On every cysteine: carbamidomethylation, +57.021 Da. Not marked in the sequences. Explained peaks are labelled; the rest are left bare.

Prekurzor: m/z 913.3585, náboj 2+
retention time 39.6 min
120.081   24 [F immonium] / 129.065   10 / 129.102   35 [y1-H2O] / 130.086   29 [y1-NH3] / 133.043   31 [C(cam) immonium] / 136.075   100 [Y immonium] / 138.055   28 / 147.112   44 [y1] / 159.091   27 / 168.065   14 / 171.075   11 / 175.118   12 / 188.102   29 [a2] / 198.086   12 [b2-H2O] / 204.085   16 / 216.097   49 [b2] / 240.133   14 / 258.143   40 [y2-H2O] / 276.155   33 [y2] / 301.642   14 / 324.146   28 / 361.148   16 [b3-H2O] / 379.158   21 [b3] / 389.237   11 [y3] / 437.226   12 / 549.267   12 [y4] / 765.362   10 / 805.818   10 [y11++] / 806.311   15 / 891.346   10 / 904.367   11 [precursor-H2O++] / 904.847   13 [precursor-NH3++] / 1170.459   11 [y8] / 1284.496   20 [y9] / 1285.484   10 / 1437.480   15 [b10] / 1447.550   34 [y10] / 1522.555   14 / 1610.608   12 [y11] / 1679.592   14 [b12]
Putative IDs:
1. NTYYNECYFCIEK, carrying a sodium ion in place of a proton (+21.982 Da) at an undetermined site, 0.90

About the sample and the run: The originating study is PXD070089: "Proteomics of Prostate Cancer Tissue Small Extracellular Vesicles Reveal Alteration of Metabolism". Organism: Mus musculus. The sample: material: prostate tissue small extracellular vesicles; extract: ultracentrifugation with iodixanol density cushion. Protein cleavage by trypsin. The peptide ions were fragmented by HCD; the mass spectrometer was Q Exactive HF.